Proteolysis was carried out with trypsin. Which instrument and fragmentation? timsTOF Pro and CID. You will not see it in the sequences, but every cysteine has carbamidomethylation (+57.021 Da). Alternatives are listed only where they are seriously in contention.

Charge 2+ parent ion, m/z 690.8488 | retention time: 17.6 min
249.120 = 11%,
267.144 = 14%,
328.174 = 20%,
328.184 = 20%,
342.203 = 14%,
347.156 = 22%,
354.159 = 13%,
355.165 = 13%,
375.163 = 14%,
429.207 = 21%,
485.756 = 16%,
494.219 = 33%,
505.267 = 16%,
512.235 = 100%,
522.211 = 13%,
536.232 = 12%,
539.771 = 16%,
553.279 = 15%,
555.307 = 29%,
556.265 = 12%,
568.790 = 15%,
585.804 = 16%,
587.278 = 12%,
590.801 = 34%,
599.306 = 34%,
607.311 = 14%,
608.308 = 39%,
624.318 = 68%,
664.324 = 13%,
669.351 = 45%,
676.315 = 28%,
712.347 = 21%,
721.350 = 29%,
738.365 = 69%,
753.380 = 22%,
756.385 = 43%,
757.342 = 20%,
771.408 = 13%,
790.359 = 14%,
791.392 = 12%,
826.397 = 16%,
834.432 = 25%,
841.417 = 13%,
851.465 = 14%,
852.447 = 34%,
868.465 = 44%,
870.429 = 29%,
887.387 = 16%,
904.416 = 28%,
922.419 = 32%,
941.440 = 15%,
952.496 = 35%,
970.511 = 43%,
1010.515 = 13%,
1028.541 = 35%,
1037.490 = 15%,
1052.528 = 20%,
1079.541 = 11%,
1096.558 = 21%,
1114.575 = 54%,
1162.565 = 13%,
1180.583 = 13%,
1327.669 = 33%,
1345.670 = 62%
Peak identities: 354.159: y3 +STF, 512.235: y5 +TG, 712.347: y7 +SL, 826.397: y8 +N, 328.184: b3 +IDV, 555.307: b5 +LN, 669.351: b6 +N, 756.385: b7 +S, 970.511: b9 +LT, 1114.575: b11 +GS, 249.120: y2-H2O, 494.219: y5-H2O, 607.311: y6-H2O, 922.419: y9-H2O, 738.365: b7-H2O, 851.465: b8-H2O, 852.447: b8-NH3, 952.496: b9-H2O, 1010.515: b10-NH3, 1096.558: b11-H2O, 347.156: int(TGST), 429.207: int(LNNS)
Proposed sequence: IDVLNNSLTGSTF
Match confidence: 0.99
Chemical formula: C60H97N15O22 | Calculated monoisotopic mass: 1379.6933 Da | Error: -7.4 ppm | Matched intensity: 43% | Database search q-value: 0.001 | Precursor neutral mass: 1379.683 Da | Specificity: one end was not made by the enzyme | Order taken from the database: I1-V3, L4-N5, T12-F13